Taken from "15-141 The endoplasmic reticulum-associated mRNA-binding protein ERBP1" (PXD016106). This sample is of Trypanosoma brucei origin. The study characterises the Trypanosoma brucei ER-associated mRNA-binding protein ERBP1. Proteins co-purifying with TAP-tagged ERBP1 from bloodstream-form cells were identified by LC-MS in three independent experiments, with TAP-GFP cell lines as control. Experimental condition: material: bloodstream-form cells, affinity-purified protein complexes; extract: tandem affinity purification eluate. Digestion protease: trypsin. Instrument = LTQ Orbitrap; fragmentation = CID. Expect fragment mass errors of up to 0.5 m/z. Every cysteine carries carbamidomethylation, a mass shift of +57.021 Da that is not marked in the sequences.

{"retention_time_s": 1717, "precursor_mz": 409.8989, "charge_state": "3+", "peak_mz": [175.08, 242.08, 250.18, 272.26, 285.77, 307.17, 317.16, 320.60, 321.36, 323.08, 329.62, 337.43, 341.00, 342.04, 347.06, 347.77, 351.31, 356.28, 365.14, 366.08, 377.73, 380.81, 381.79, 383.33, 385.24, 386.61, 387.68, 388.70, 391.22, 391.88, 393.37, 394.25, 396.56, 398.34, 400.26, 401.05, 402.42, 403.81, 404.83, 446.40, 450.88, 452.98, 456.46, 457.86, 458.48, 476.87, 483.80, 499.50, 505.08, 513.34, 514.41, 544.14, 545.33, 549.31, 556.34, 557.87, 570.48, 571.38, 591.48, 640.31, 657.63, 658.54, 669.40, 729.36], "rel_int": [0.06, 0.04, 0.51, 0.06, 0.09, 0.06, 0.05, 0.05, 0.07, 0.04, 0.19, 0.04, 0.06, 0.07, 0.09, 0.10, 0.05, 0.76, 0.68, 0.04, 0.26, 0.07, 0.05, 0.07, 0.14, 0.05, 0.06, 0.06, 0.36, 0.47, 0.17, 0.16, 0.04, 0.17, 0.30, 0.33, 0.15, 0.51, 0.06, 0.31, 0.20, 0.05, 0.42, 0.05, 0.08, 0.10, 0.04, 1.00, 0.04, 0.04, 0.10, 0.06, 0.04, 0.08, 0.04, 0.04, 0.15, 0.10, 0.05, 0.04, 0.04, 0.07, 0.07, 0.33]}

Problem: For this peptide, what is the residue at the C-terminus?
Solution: Arginine, R.

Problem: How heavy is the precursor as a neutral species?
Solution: 1226.675 Da [(m/z − 1.00728) × 3].

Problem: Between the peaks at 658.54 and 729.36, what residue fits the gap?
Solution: The distance between the peaks is 70.82, which fits the residue mass of alanine (A), 71.04.

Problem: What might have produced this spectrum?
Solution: SIKGNASAPNLR, very strong, 99%

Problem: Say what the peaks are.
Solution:
y5^2	285.77
y6^2 or b7^2	329.62
y7^2 or b8^2	365.14
y3	402.42
y4	499.50
y10^2	514.41
y5	570.48
y6	657.63
b7	658.54
b8	729.36

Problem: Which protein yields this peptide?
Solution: Uncharacterized protein (Tb10.61.3130, Q388M0), residues 182 to 193.